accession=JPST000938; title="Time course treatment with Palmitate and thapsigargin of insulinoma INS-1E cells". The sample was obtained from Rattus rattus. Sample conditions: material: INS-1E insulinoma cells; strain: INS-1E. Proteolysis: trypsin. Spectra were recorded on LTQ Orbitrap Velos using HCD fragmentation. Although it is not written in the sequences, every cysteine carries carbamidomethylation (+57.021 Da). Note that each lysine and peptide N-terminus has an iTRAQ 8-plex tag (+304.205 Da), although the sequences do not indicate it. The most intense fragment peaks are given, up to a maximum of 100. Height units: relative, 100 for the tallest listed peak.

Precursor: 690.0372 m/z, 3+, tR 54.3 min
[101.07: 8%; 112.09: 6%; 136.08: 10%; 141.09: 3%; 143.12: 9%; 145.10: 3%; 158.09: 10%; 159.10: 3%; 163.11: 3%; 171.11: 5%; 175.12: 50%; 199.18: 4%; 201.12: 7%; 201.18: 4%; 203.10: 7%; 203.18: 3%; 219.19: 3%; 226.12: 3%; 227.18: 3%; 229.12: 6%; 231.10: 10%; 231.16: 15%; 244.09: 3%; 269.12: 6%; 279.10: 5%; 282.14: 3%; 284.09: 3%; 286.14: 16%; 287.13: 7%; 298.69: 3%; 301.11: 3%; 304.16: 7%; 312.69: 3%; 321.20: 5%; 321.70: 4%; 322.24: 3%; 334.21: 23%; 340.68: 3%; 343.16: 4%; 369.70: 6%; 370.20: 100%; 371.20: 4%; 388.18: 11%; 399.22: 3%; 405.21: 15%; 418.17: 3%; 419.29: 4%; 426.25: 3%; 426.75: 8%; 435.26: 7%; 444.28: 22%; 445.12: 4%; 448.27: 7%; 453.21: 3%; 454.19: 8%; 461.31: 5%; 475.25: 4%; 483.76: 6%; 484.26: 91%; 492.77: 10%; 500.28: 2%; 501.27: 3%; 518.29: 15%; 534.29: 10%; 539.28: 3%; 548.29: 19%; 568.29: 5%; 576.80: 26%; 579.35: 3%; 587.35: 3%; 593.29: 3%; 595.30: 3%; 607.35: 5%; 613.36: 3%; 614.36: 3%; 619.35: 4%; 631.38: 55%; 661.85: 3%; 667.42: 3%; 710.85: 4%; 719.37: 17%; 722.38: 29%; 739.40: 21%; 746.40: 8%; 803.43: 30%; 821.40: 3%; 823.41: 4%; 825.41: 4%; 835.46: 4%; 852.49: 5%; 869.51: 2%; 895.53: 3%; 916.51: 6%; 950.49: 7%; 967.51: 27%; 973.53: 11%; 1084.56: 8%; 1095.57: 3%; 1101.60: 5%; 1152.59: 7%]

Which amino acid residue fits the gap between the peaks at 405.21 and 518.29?
The peaks are 113.08 apart, matching leucine or isoleucine (L/I) with residue mass 113.08.

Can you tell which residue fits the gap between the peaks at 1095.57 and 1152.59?
The separation is 57.02, consistent with glycine (G) at residue mass 57.02.

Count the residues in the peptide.
15 amino acid residues.

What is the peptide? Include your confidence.
RYDLDQGLGDLLTER [confident, 99%]

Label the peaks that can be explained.
175.12,y1
304.16,y2
405.21,y3
518.29,y4
631.38,y5
746.40,y6
803.43,y7
916.51,y8
973.53,y9
1101.60,y10
461.31,b1
231.16,b1++
312.69,b2++
739.40,b3
370.20,b3++
852.49,b4
426.75,b4++
967.51,b5
484.26,b5++
1095.57,b6
548.29,b6++
1152.59,b7
576.80,b7++
661.85,b9++
719.37,b10++
158.09,y1-NH3
287.13,y2-NH3
388.18,y3-NH3
500.28,y4-H2O
501.27,y4-NH3
613.36,y5-H2O
614.36,y5-NH3
1084.56,y10-NH3
607.35,b2-NH3
722.38,b3-NH3
835.46,b4-NH3
950.49,b5-NH3
475.25,b5-H2O++
539.28,b6-H2O++
568.29,b7-NH3++
710.85,b10-NH3++
143.12,int. GL-CO
171.11,int. GL
199.18,int. LL-CO
201.12,int. DL-CO
203.10,int. TE-CO
227.18,int. LL
229.12,int. DL
231.10,int. TE
244.09,int. DQ
279.10,int. YD
286.14,int. LGD
301.11,int. DQG
343.16,int. GLGD
399.22,int. LGDL
101.07,imm Q
112.09,imm R-NH3
136.08,imm Y